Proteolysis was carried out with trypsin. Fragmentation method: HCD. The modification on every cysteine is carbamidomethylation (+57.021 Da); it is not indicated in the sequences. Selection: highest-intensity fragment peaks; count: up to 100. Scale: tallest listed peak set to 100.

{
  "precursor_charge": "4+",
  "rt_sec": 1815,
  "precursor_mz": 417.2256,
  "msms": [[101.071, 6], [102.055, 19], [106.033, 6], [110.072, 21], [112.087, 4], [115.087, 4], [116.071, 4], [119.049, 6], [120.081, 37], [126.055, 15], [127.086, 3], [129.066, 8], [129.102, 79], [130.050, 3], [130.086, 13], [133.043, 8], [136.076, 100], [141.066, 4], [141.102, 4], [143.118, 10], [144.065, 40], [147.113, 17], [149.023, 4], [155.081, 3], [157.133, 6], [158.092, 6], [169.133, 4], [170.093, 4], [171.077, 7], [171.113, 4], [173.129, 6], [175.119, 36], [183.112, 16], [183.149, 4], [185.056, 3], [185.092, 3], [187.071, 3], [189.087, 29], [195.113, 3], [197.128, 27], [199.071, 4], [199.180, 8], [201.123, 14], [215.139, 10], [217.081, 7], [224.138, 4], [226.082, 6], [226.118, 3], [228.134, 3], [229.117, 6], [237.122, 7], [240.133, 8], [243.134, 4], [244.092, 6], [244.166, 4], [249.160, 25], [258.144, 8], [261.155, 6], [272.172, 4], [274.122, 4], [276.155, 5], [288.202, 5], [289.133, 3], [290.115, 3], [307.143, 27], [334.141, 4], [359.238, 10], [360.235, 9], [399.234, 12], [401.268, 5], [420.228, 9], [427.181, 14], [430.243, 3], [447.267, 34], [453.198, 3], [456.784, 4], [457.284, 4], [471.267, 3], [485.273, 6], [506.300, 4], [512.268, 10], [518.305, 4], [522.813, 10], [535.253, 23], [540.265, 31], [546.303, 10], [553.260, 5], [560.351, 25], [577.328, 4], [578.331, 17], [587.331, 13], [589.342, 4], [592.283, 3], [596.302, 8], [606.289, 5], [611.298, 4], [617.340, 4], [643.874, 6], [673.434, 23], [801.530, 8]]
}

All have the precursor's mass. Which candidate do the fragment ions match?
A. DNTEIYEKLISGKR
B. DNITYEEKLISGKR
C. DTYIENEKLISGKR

Chosen: C (DTYIENEKLISGKR). The matched b and y ions number 8 for A, 8 for B and 12 for C.

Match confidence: 99%
Assignments:
E immonium	102.055
R-NH3 immonium	112.087
Y immonium	136.076
y1-NH3	158.092
y1	175.119
a2	189.087
b2-H2O	199.071
b2	217.081
y4++	224.138
ISG-H2O internal	240.133
ISG internal	258.144
y3	360.235
y7++	401.268
y4-NH3	430.243
y4	447.267
y8-H2O++	456.784
NEKL internal	485.273
y9++	522.813
y5	560.351
y10-H2O++	578.331
y10++	587.331
y11++	643.874
y6	673.434
y7	801.530